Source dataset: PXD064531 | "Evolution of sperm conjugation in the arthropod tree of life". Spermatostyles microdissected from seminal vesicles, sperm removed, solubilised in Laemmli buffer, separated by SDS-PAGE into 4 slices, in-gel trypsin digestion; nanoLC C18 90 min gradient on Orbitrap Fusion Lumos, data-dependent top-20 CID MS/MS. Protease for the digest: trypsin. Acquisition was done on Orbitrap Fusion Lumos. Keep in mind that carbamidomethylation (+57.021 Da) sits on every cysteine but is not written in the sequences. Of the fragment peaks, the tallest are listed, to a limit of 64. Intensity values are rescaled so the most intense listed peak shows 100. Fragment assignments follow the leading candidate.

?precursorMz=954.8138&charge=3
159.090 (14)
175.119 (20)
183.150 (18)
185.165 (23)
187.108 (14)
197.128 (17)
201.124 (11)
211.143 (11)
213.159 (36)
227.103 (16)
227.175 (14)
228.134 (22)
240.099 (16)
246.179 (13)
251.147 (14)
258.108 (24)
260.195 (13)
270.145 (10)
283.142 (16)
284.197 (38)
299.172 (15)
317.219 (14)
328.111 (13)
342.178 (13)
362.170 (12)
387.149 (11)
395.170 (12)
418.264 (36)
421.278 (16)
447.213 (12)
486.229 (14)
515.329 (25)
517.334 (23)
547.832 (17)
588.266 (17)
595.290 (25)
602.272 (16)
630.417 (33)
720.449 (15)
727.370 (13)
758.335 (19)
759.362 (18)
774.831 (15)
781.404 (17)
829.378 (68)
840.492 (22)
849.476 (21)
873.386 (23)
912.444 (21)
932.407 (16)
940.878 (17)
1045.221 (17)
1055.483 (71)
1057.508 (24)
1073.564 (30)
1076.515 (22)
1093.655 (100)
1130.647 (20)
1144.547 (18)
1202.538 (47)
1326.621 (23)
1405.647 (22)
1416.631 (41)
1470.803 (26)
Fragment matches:
- 260.195: y(2) +IK
- 317.219: y(3) +G
- 418.264: y(4) +T
- 517.334: y(5) +V
- 630.417: y(6) +L
- 781.404: y(14)^2
- 758.335: b(7)
- 829.378: b(8) +A
- 1055.483: b(10) +PE
- 1202.538: b(11) +F
- 1416.631: b(13) +VD
- 201.124: y(4)-NH3^2
- 258.108: internal ADA
- 362.170: internal FVD
- 387.149: internal EQE
- 588.266: internal PEFVD
ID: YAAIH[Oxidation]ADAPEFVDMSVEQEILVTGIK, outside chance, 35%
Observed mass: 2861.420 Da